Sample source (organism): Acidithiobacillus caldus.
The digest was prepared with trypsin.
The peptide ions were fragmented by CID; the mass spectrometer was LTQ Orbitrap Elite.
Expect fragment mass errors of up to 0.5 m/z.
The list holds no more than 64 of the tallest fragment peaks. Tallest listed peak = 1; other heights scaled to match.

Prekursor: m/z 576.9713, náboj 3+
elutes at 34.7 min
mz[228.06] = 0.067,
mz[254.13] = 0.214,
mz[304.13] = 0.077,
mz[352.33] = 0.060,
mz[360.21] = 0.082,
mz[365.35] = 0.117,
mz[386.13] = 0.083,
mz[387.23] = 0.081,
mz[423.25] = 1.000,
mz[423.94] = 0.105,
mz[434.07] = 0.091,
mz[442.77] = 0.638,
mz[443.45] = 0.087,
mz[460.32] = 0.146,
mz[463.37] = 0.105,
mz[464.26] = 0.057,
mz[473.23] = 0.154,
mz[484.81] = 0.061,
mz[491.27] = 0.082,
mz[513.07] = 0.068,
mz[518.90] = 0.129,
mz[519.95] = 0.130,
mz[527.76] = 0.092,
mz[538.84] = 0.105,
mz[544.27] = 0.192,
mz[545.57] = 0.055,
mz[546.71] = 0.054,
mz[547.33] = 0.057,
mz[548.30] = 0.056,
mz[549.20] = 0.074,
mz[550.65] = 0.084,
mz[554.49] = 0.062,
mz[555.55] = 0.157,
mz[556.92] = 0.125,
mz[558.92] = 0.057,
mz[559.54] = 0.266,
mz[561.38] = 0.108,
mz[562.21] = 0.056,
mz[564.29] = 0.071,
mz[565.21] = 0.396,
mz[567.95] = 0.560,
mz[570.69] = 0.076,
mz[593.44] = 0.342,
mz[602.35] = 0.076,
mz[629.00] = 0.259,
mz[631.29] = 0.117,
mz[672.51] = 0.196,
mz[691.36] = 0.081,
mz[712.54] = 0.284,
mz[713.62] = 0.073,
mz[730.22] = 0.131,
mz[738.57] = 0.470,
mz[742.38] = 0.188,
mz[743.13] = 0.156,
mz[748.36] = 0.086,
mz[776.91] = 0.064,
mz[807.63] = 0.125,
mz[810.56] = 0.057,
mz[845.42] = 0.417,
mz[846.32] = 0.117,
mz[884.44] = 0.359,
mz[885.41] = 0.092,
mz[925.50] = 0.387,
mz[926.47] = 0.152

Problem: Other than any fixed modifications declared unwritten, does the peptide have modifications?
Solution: No modifications to list.

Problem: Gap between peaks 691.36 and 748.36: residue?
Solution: The observed gap, 57.00, agrees with the residue mass of glycine (G), 57.02.

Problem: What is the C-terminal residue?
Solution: P = proline.

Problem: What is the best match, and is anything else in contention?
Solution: RPPPPGPGQPGFASGGRP - 99%

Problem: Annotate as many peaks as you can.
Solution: b2+ = 254.13, y4+ = 386.13, y9++ = 423.25, b9++ = 442.77, y5+ = 473.23, b10++ = 491.27, b11++ = 519.95, y6+ = 544.27, y12++ = 564.29, b12++ = 593.44, b6+ = 602.35, b13++ = 629.00, b14++ = 672.51, y7+ = 691.36, y16++ = 738.57, y8+ = 748.36, b17++ = 807.63, y9+ = 845.42, y9+ isotope = 846.32, b9+ = 884.44, b9+ isotope = 885.41